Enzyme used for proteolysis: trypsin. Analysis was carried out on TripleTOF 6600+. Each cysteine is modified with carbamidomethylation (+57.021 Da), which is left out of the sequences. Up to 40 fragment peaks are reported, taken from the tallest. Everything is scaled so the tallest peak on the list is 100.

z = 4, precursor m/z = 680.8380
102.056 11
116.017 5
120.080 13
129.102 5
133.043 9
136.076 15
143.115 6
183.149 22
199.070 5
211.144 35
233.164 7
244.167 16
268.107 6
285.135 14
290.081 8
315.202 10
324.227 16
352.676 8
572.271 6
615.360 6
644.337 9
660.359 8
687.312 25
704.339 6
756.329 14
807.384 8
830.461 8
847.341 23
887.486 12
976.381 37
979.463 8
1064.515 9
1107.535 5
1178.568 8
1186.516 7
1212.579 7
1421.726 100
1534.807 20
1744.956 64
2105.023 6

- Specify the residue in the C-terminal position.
  Lysine, i.e. K.

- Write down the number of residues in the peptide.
  23 residues in total.

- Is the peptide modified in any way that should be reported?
  None.

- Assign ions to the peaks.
  1421.726: y12
1744.956: y15
976.381: b8
211.144: internal-PI
687.312: b6
847.341: b7
183.149: internal-PI-CO
1534.807: y13
244.167: y2
324.227: internal-PII
136.076: Y immonium
285.135: b2
120.080: F immonium
102.056: E immonium
315.202: y3
1064.515: y9
133.043: C(cam) immonium
644.337: y6
290.081: internal-CE
807.384: y7
1186.516: b10
129.102: y1-H2O

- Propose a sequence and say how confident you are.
  FHSLSDCEPIIPLFEKYDVDAPK - almost certain, 99%